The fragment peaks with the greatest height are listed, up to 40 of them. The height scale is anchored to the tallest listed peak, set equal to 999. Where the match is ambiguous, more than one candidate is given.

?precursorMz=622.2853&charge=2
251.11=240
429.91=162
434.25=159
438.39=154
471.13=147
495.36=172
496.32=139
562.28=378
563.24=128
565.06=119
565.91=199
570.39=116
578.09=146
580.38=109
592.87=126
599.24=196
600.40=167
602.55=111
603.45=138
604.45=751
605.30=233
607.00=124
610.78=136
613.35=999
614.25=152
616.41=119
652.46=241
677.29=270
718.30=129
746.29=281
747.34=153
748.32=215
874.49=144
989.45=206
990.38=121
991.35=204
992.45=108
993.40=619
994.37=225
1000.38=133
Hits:
#1 LHSGEMESEPK [90%]
Mods: none
Formula: C51H82N14O20S
Calculated monoisotopic mass: 1242.5551 Da
Precursor error: +0.8 ppm
Bonds covered: 3 of 10
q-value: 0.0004
From protein: Vascular cell adhesion protein 1 (Vcam1, P29533)
Protein positions: 487-497
Precursor neutral mass: 1242.556 Da
Residues the ladder does not order: S3-E9, P10-K11
Fragment ions: 251.11 (b2+); 565.91 (y10++); 613.35 (precursor-H2O++); 993.40 (y9+); 994.37 (y9+ 13C); 1000.38 (b9+)

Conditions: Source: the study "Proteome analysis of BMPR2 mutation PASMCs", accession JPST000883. Sample species: Mus musculus. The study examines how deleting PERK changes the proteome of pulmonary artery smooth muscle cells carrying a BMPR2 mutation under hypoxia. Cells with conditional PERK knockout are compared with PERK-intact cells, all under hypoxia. Proteolysis was carried out with trypsin. MS used: Orbitrap Fusion ETD. MS2 resolution: low (0.5 m/z tolerance).